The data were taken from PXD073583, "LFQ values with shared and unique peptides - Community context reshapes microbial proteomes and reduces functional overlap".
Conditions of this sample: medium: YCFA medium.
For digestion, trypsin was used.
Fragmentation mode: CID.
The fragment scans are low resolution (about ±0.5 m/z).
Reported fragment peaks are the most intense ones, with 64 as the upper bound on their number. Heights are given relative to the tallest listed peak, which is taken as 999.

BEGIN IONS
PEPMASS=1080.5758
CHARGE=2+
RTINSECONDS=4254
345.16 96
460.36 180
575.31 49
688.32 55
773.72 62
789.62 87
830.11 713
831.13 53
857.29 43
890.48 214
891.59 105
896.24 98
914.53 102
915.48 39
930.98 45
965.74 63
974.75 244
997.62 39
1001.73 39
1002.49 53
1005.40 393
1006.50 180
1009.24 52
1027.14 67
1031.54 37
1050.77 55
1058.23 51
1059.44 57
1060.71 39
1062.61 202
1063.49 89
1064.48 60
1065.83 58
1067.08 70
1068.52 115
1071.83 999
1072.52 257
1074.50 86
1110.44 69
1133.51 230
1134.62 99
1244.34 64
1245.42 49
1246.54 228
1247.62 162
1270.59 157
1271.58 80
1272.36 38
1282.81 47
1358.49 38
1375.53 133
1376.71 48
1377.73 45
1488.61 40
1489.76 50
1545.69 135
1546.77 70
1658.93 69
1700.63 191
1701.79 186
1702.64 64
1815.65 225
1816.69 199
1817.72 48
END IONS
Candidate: VISSDLGLELKDTTLDDLGR - near certain, 99%
PTMs: none
Calculated monoisotopic mass: 2159.1321 Da
Precursor error: +2.3 ppm
Cleavages seen: 15 of 19
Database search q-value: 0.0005
Protein match: Chaperonin GroEL (groEL, A0A1M5YVS5)
Residues: 298-317
Organism: Butyrivibrio fibrisolvens
Measured neutral mass: 2159.137 Da
Assignments: prec-H2O^2 1071.83, y15^2 830.11, y9 1005.40, y18^2 974.75, y10 1133.51, y11 1246.54, b17 1815.65, y8 890.48, b17 M+1 1816.69, b16 1700.63, b16 M+1 1701.79, y4 460.36, y9 M+1 1006.50, y11 M+1 1247.62, b12 1270.59, y14 1545.69, y12 1375.53, y8 M+1 891.59, b9 914.53, y10 M+1 1134.62, b9-H2O 896.24, y3 345.16, y7 789.62, b12 M+1 1271.58, y14 M+1 1546.77, y15 1658.93, y6 688.32, y5 575.31, y12 M+1 1376.71, y17^2 930.98, y13 1488.61, b9 M+1 915.48, y12-NH3 1358.49